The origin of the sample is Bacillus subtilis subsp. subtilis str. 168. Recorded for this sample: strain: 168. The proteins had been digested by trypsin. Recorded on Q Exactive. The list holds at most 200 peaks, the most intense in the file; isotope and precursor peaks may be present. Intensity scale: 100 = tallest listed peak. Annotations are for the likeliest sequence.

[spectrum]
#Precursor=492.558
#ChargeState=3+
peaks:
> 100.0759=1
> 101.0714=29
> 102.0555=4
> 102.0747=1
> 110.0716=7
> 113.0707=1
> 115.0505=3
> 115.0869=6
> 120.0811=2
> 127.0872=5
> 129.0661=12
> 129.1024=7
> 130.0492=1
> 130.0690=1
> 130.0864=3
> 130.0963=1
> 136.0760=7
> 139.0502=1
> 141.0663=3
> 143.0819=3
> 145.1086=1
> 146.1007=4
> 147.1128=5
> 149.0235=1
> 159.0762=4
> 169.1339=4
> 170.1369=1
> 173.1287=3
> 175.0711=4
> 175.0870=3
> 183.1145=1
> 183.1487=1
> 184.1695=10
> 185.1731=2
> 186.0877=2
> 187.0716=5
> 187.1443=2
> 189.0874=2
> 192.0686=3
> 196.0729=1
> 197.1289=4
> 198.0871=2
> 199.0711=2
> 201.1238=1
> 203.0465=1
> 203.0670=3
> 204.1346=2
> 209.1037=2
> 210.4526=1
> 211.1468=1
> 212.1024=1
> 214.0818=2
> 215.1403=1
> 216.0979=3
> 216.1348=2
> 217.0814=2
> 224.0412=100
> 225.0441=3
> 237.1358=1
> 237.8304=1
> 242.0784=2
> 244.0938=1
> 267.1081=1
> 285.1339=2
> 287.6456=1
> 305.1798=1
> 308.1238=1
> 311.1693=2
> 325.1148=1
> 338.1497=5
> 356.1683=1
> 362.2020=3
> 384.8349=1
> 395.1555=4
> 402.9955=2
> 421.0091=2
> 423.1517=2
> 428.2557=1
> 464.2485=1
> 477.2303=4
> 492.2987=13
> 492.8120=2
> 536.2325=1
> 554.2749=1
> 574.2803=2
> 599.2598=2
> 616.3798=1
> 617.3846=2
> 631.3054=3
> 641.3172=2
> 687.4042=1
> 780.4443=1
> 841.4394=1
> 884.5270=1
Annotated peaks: 129.1024 [y1-H2O], 110.0716 [imm H], 147.1128 [y1], 102.0555 [imm E], 477.2303 [y5], 130.0864 [y1-NH3], 631.3054 [y7], 216.0979 [a3], 362.2020 [y4], 115.0505 [b2], 204.1346 [y2], 120.0811 [imm F], 574.2803 [y6], 599.2598 [b6], 287.6456 [y6++], 244.0938 [b3], 305.1798 [y3]
Peptide: GGEFHAVM[+15.9949]GPN[+0.9840]GTGK (confidence 90%)
Modified residues: oxidation on M8 and deamidation on N11
Share of listed intensity explained: 15%
Bond coverage: 10 of 14
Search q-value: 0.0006
Source protein: Vegetative protein 296 (sufC, P80866)
Species: Bacillus subtilis
Neutral mass: 1474.652 Da